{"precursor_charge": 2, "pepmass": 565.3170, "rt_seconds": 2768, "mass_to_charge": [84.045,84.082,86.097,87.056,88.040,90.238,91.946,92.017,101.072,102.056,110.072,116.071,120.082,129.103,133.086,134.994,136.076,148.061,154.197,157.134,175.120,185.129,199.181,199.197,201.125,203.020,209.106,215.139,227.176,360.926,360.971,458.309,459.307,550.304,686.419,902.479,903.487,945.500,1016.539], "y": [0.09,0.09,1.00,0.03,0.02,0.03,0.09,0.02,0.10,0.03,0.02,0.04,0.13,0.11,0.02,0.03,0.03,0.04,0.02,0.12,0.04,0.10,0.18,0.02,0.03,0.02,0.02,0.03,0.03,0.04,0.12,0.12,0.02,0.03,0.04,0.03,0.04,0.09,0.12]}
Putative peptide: IAGSDIDGILR
Confidence in the match: 99%
Formula: C48H84N14O17
Theoretical neutral mass: 1128.6139 Da
Mass error: +4.9 ppm
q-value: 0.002
Measured neutral mass: 1128.619 Da
Stretches of unproven order: G3-D5, I6-D7, G8-L10
Peak labels:
86.097	immonium L/I
199.181	int IL-CO
1016.539	y10
458.309	y4
157.134	a2
185.129	b2
945.500	y9
175.120	y1
686.419	y6
227.176	int IL
88.040	immonium D

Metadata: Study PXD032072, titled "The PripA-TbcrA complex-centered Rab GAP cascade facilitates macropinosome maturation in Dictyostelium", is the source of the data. Derived from Dictyostelium discoideum. Proteolytic enzyme: trypsin. Measured on Q Exactive (HCD).